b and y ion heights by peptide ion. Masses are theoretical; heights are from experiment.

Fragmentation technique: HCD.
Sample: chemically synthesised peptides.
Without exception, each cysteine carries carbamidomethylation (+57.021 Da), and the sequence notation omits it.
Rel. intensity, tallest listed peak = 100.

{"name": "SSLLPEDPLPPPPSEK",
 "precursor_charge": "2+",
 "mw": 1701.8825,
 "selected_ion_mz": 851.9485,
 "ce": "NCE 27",
 "peaks": [[147.113, 1.00, "y1"], [175.071, 2.00, "b2"], [288.155, 83.01, "b3"], [401.239, 25.00, "b4"], [460.240, 4.00, "y4"], [481.271, 1.00, "y9(2+)"], [498.292, 2.00, "b5"], [538.785, 2.00, "y10(2+)"], [557.293, 9.00, "y5"], [627.335, 1.00, "b6"], [651.832, 91.02, "y12(2+)"], [654.346, 12.00, "y6"], [708.374, 17.00, "y13(2+)"], [742.362, 3.00, "b7"], [751.398, 58.01, "y7"], [839.415, 1.00, "b8"], [864.483, 1.00, "y8"], [952.499, 5.00, "b9"], [961.535, 25.00, "y9"], [1076.562, 9.00, "y10"], [1205.605, 4.00, "y11"], [1302.658, 100.00, "y12"], [1415.742, 3.00, "y13"]]}

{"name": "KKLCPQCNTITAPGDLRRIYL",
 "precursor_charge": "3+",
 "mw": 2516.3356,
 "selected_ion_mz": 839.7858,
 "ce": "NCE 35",
 "peaks": [[129.102, 58.98, "b2(2+)"], [132.102, 2.00, "y1"], [257.197, 18.01, "b2"], [360.729, 13.00, "y5(2+)"], [370.281, 16.00, "b3"], [417.271, 36.01, "y6(2+)"], [515.252, 2.00, "b8(2+)"], [530.312, 14.00, "b4"], [551.822, 9.00, "y9(2+)"], [564.350, 6.00, "y4"], [565.776, 1.00, "b9(2+)"], [587.341, 6.00, "y10(2+)"], [637.864, 8.00, "y11(2+)"], [694.406, 4.00, "y12(2+)"], [720.452, 6.00, "y5"], [744.930, 5.00, "y13(2+)"], [801.952, 9.00, "y14(2+)"], [833.536, 35.01, "y6"], [881.967, 17.00, "y15(2+)"], [915.454, 4.00, "b7"], [945.996, 8.00, "y16(2+)"], [977.503, 4.00, "b17(2+)"], [994.523, 100.00, "y17(2+)"], [1074.538, 48.00, "y18(2+)"], [1102.637, 7.00, "y9"], [1131.080, 45.00, "y19(2+)"], [1173.674, 3.00, "y10"], [1195.128, 6.00, "y20(2+)"], [1274.722, 2.00, "y11"]]}

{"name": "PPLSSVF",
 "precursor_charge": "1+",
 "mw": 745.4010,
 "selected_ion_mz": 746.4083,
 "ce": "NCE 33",
 "peaks": [[166.086, 8.00, "y1"], [195.113, 31.01, "b2"], [265.155, 12.00, "y2"], [308.197, 91.02, "b3"], [395.229, 85.99, "b4"], [439.219, 9.00, "y4"], [482.261, 100.00, "b5"], [552.303, 5.00, "y5"], [581.329, 85.99, "b6"], [649.356, 75.98, "y6"]]}

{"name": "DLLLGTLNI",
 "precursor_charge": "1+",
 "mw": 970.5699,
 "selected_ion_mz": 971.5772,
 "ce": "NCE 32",
 "peaks": [[229.118, 83.98, "b2"], [246.145, 21.00, "y2"], [342.202, 100.00, "b3"], [359.229, 4.00, "y3"], [455.286, 17.00, "b4"], [512.308, 8.00, "b5"], [517.298, 1.00, "y5"], [613.356, 13.00, "b6"], [630.382, 3.00, "y6"], [726.440, 1.00, "b7"]]}

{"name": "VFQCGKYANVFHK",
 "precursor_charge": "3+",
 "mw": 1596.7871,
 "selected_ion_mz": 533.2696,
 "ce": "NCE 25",
 "peaks": [[147.113, 4.00, "y1"], [247.144, 30.00, "b2"], [284.172, 4.00, "y2"], [322.679, 1.00, "y5(2+)"], [375.203, 6.00, "b3"], [431.240, 6.00, "y3"], [439.730, 2.00, "y7(2+)"], [442.210, 1.00, "b7(2+)"], [477.729, 2.00, "b8(2+)"], [530.309, 3.00, "y4"], [532.288, 12.00, "y9(2+)"], [534.750, 2.00, "b9(2+)"], [535.233, 2.00, "b4"], [612.303, 46.00, "y10(2+)"], [644.352, 7.00, "y5"], [676.332, 100.00, "y11(2+)"], [715.389, 4.00, "y6"], [720.350, 1.00, "b6"], [726.348, 2.00, "b12(2+)"], [749.867, 70.02, "y12(2+)"], [878.452, 4.00, "y7"], [883.413, 1.00, "b7"], [1063.568, 1.00, "y9"], [1068.493, 2.00, "b9"]]}

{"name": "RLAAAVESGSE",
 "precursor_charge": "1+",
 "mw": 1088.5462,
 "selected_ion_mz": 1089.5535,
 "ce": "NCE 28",
 "peaks": [[270.192, 10.00, "b2"], [341.230, 8.00, "b3"], [412.267, 9.00, "b4"], [483.304, 8.00, "b5"], [582.372, 13.00, "b6"], [711.415, 100.00, "b7"], [798.447, 8.00, "b8"], [855.468, 6.00, "b9"], [933.452, 4.00, "y10"], [942.500, 24.00, "b10"]]}

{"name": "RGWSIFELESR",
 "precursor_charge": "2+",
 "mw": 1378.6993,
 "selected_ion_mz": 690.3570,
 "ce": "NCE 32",
 "peaks": [[175.119, 21.00, "y1"], [214.130, 2.00, "b2"], [262.151, 100.00, "y2"], [391.194, 3.00, "y3"], [400.209, 2.00, "b3"], [438.722, 3.00, "b7(2+)"], [487.241, 6.00, "b4"], [504.278, 23.00, "y4"], [600.325, 9.00, "b5"], [633.320, 3.00, "y5"], [747.394, 8.00, "b6"], [780.389, 8.00, "y6"], [876.436, 31.01, "b7"], [893.473, 4.00, "y7"], [980.505, 6.00, "y8"], [989.520, 10.00, "b8"], [1118.563, 46.00, "b9"], [1166.584, 5.00, "y9"], [1205.595, 6.00, "b10"], [1223.605, 18.01, "y10"]]}

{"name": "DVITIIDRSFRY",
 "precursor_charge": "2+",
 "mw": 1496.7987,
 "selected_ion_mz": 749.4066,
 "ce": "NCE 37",
 "peaks": [[182.081, 6.98, "y1"], [215.103, 100.00, "b2"], [328.187, 31.40, "b3"], [338.182, 3.49, "y2"], [422.209, 2.33, "y6(2+)"], [429.234, 38.39, "b4"], [478.751, 3.49, "y7(2+)"], [485.251, 5.81, "y3"], [535.293, 6.98, "y8(2+)"], [542.318, 4.65, "b5"], [572.283, 19.78, "y4"], [585.817, 17.45, "y9(2+)"], [642.359, 17.45, "y10(2+)"], [658.870, 23.25, "b11(2+)"], [691.893, 63.94, "y11(2+)"], [728.384, 19.78, "y5"], [770.429, 2.33, "b7"], [843.411, 3.49, "y6"], [926.531, 5.81, "b8"], [956.495, 4.65, "y7"], [1069.579, 2.33, "y8"], [1160.631, 5.81, "b10"], [1170.627, 9.31, "y9"]]}

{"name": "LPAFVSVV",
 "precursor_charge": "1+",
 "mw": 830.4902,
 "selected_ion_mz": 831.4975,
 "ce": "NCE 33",
 "peaks": [[211.144, 42.99, "b2"], [217.155, 5.00, "y2"], [282.181, 87.01, "b3"], [304.187, 3.00, "y3"], [403.255, 2.00, "y4"], [429.250, 100.00, "b4"], [528.318, 37.99, "b5"], [550.324, 2.00, "y5"], [615.350, 21.00, "b6"], [714.419, 5.00, "b7"], [718.413, 5.00, "y7"]]}

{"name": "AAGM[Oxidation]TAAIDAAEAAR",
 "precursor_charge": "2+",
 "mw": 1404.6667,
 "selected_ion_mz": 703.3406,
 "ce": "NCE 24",
 "peaks": [[143.081, 1.00, "b2"], [175.119, 2.00, "y1"], [200.103, 3.00, "b3"], [246.156, 2.00, "y2"], [317.193, 4.00, "y3"], [347.138, 11.00, "b4"], [446.236, 4.00, "y4"], [448.186, 7.00, "b5"], [517.273, 4.00, "y5"], [519.223, 8.00, "b6"], [588.310, 6.00, "y6"], [590.260, 7.00, "b7"], [603.793, 3.00, "y12(2+)"], [632.304, 7.00, "y13(2+)"], [667.822, 2.00, "y14(2+)"], [703.337, 100.00, "y7"], [816.421, 17.00, "y8"], [818.371, 1.00, "b9"], [887.458, 24.00, "y9"], [958.495, 12.00, "y10"], [1059.543, 11.00, "y11"]]}